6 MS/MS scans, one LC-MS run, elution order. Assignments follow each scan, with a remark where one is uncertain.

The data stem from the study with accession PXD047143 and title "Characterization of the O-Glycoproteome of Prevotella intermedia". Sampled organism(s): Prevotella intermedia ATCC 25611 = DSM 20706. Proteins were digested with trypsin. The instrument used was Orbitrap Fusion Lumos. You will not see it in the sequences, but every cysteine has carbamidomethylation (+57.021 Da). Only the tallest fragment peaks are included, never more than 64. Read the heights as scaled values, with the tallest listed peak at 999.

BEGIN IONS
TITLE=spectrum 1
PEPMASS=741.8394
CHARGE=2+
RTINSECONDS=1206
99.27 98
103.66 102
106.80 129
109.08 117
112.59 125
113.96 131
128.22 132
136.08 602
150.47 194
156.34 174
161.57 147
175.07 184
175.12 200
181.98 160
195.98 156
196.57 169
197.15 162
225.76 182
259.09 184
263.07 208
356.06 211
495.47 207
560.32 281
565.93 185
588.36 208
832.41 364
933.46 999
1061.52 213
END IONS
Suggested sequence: EEYQTE(+14.02)EGEAKR
ID confidence: 45%
Also possible: EEYQTEE(+14.02)GEAKR (confidence 45%); something unlisted (confidence 10%)
Too few site-determining ions to place the modification firmly.
From protein: succinate dehydrogenase (sdhA, A0A0S3UKA6)
Protein positions: 607-618
Measured neutral mass: 1481.664 Da
Annotation (best match): y1 175.12, y5 560.32, y7 832.41, y8 933.46, y9 1061.52, b2 259.09, Imm-Y 136.08

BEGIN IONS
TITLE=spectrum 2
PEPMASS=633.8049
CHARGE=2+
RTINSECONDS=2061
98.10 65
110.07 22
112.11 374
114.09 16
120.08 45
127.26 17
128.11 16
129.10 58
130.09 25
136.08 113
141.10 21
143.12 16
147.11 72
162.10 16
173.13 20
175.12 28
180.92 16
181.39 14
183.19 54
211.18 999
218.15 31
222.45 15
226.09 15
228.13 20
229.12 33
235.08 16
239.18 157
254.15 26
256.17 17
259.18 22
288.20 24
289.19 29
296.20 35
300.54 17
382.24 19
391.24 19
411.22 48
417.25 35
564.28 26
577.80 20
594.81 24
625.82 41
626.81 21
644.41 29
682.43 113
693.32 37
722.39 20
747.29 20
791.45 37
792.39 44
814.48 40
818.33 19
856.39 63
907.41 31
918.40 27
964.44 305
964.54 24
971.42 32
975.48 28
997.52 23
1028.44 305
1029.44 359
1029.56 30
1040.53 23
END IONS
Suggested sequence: (+26.02)-VIGDYEM(+15.99)QAAK
ID confidence: 85%
Also possible: something unlisted (confidence 15%)
Bond coverage: 9 of 10
Measured neutral mass: 1265.595 Da
Annotation: y1 147.11, y2 218.15, y3 289.19, y4 417.25, y5 564.28, y6 693.32, y7 856.39, y8 971.42, y9 1028.44, b2 239.18, b3 296.20, b4 411.22, y1-H2O 129.10, y1-NH3 130.09, y7-CH4SO 792.39, y8-CH4SO 907.41, y9-CH4SO 964.44, a1 98.10, a2 211.18, Imm-Y 136.08, y9 isotope 1029.44

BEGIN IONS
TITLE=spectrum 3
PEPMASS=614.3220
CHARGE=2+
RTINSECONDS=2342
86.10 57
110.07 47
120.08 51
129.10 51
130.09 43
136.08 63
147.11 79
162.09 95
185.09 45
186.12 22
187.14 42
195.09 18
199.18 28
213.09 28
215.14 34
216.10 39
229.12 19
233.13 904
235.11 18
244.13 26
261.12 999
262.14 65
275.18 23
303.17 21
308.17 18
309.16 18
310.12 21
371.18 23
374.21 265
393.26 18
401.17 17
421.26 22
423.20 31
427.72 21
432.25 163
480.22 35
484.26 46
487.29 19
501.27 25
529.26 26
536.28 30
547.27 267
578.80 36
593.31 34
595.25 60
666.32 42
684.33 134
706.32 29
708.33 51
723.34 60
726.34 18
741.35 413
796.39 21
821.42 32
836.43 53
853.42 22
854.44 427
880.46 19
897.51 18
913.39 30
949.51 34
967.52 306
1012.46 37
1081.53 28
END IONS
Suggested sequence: (+26.02)-AYIIGHDGLDK
ID confidence: 65%
Also possible: something unlisted (confidence 35%)
Measured neutral mass: 1226.629 Da
Annotation: y1 147.11, y2 262.14, y4 432.25, y5 547.27, y6 684.33, y7 741.35, y7 2+ 371.18, y8 854.44, y8 2+ 427.72, y9 967.52, y9 2+ 484.26, b2 261.12, b3 374.21, b4 487.29, b7 796.39, b8 853.42, b10 1081.53, y1-H2O 129.10, y1-NH3 130.09, y2-H2O 244.13, y5-H2O 529.26, y6-H2O 666.32, y7-H2O 723.34, y8-H2O 836.43, y9-H2O 949.51, a2 233.13, int. GH 195.09, int. LD 229.12, int. IGH 308.17, int. GHD 310.12, int. DGLD 401.17, int. IIGH 421.26, int. IGHD 423.20, Imm-L/I 86.10, Imm-H 110.07, Imm-Y 136.08

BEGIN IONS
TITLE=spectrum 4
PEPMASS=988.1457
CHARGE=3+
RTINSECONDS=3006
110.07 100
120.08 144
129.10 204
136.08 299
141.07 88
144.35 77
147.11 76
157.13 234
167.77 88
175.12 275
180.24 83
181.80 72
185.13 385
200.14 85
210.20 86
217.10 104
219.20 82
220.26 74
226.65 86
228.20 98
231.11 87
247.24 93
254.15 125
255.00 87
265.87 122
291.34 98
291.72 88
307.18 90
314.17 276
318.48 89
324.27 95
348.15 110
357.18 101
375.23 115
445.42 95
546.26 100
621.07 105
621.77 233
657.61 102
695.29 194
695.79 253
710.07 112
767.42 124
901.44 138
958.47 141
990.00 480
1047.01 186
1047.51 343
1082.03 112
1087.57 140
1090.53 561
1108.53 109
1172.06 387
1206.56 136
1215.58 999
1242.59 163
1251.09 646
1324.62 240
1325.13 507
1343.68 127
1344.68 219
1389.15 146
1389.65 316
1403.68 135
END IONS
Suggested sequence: LAEFASYSDSLEEVFENREQIEISR at M+1
ID confidence: 90%
Bond coverage: 9 of 24
Measured neutral mass: 2961.415 Da (M+1 peak)
Annotation: y1 175.12, y3 375.23, y17 2+ 1047.01, y18 2+ 1090.53, y19 2+ 1172.06, y20 2+ 1215.58, y21 2+ 1251.09, y22 2+ 1324.62, y23 2+ 1389.15, b2 185.13, b3 314.17, y11-NH3 1403.68, y20-H2O 2+ 1206.56, y21-NH3 2+ 1242.59, a2 157.13, int. AEF 348.15, Imm-F 120.08, Imm-Y 136.08, y17 2+ isotope 1047.51, y22 2+ isotope 1325.13, y23 2+ isotope 1389.65

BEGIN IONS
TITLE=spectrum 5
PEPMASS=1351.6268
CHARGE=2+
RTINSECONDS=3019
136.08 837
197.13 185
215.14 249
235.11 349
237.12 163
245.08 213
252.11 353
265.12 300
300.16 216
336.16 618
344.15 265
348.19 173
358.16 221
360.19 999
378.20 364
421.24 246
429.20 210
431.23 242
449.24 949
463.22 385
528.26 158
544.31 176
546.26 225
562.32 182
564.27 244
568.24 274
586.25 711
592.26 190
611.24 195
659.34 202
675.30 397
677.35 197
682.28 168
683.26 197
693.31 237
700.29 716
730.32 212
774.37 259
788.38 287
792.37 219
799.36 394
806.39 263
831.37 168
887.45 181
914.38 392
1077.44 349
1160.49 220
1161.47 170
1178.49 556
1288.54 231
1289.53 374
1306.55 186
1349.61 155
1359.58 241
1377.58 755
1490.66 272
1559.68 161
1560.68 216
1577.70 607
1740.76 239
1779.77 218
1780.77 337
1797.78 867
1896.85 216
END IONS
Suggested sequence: LTYALDEVGYSIAQTYDVNHTEEA
ID confidence: 75%
Also possible: something unlisted (confidence 25%)
Measured neutral mass: 2701.239 Da
Annotation: y5 586.25, y6 700.29, y7 799.36, y8 914.38, y9 1077.44, y10 1178.49, y11 1306.55, y12 1377.58, y13 1490.66, y14 1577.70, y15 1740.76, y16 1797.78, y17 1896.85, b2 215.14, b3 378.20, b4 449.24, b5 562.32, b6 677.35, b7 806.39, y5-H2O 568.24, y6-H2O 682.28, y6-NH3 683.26, y10-H2O 1160.49, y10-NH3 1161.47, y11-H2O 1288.54, y11-NH3 1289.53, y12-H2O 1359.58, y14-H2O 1559.68, y14-NH3 1560.68, y16-H2O 1779.77, y16-NH3 1780.77, b2-H2O 197.13, b3-H2O 360.19, b4-H2O 431.23, b5-H2O 544.31, b6-H2O 659.34, b7-H2O 788.38, b8-H2O 887.45, a4 421.24, int. YA 235.11, int. TY-CO 237.12, int. DE 245.08, int. NH 252.11, int. TY 265.12, int. ALD 300.16, int. TYA 336.16, int. DEV 344.15, int. YAL 348.19, int. LDE 358.16, int. ALDE 429.20, int. YALD 463.22, Imm-Y 136.08

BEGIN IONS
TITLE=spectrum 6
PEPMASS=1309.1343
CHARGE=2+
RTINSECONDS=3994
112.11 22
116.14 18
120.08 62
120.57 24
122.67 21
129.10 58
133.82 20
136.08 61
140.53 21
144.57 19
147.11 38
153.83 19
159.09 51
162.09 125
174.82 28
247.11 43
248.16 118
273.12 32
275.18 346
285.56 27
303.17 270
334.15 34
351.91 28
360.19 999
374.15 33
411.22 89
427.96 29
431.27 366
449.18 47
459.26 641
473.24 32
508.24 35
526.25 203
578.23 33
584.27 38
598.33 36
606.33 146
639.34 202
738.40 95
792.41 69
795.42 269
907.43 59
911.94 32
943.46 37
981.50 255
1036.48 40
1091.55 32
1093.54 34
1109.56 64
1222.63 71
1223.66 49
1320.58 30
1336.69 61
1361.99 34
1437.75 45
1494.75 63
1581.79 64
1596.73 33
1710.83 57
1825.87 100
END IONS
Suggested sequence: (+26.02)-IYGVFWDESGTNLQWGVIDYTK
ID confidence: 90%
Bond coverage: 19 of 21
Measured neutral mass: 2616.254 Da
Annotation: y1 147.11, y2 248.16, y3 411.22, y4 526.25, y5 639.34, y6 738.40, y7 795.42, y8 981.50, y9 1109.56, y11 1336.69, y12 1437.75, y13 1494.75, y14 1581.79, y15 1710.83, y16 1825.87, b2 303.17, b3 360.19, b4 459.26, b5 606.33, b6 792.41, b7 907.43, b8 1036.48, y1-H2O 129.10, y4-H2O 508.24, y9-H2O 1091.55, a1 112.11, a2 275.18, a4 431.27, int. GTN 273.12, int. FW 334.15, int. FWD 449.18, int. FWDE 578.23, Imm-F 120.08, Imm-Y 136.08, Imm-W 159.09